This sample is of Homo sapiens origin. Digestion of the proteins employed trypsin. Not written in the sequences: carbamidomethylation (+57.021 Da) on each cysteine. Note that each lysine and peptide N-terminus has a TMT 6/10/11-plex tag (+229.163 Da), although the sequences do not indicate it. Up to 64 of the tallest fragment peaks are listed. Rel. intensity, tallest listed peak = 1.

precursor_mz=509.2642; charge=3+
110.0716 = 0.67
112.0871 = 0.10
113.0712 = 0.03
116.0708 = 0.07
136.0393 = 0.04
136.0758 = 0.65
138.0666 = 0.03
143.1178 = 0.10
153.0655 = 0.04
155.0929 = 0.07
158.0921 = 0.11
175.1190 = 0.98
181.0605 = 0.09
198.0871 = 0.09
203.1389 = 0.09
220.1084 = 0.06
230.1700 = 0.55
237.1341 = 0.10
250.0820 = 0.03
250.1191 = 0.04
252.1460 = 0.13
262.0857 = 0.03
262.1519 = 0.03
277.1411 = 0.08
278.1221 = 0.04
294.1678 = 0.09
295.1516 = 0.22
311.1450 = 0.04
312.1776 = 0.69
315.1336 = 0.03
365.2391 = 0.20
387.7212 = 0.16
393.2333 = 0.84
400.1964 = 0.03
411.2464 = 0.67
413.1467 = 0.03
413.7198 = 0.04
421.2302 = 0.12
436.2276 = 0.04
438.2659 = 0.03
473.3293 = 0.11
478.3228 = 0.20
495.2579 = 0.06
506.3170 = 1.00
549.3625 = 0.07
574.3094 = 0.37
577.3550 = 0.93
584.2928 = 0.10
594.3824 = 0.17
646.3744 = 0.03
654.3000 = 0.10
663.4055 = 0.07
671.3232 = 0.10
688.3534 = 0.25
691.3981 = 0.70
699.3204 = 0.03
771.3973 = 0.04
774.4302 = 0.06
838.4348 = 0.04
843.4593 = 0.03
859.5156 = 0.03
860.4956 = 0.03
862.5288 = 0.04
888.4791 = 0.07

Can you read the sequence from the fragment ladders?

Charge 3+ and m/z 509.2642 put the neutral mass of the precursor at 1524.771 Da.

y ladder, read from the C-terminal end, beginning with water plus a proton (19.018):
y1 175.1190: +156.1012 = R
y2 312.1776: +137.0586 = H
y3 411.2464: +99.0688 = V
y4 574.3094: +163.0630 = Y
y5 688.3534: +114.0440 = N
Delta (MH+ - last y): 837.42 = an unresolved gap

We read the b series from the N-terminus, starting from a proton (1.007):
b1 393.2333: +392.2260 = Y with the terminal +229.16
b2 506.3170: +113.0837 = L/I
b3 577.3550: +71.0380 = A
b4 691.3981: +114.0431 = N
b5 838.4348: +147.0367 = M(+15.99)

The peptide that matches is YLANM[Oxidation]NYVHR, with a calculated mass of 1524.771 Da. These steps cannot tell L from I.

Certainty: 99%
Fragment ions: 175.1190 y1 | 312.1776 y2 | 411.2464 y3 | 574.3094 y4 | 688.3534 y5 | 393.2333 b1 | 506.3170 b2 | 577.3550 b3 | 691.3981 b4 | 838.4348 b5 | 158.0921 y1-NH3 | 294.1678 y2-H2O | 295.1516 y2-NH3 | 671.3232 y5-NH3 | 774.4302 b5-CH4SO | 888.4791 b6-CH4SO | 365.2391 a1 | 478.3228 a2 | 549.3625 a3 | 663.4055 a4 | 237.1341 int(VH) | 262.0857 int(NM[Oxidation]) | 400.1964 int(YVH) | 110.0716 H immonium | 112.0871 R-NH3 immonium | 136.0758 Y immonium | 230.1700 whole tag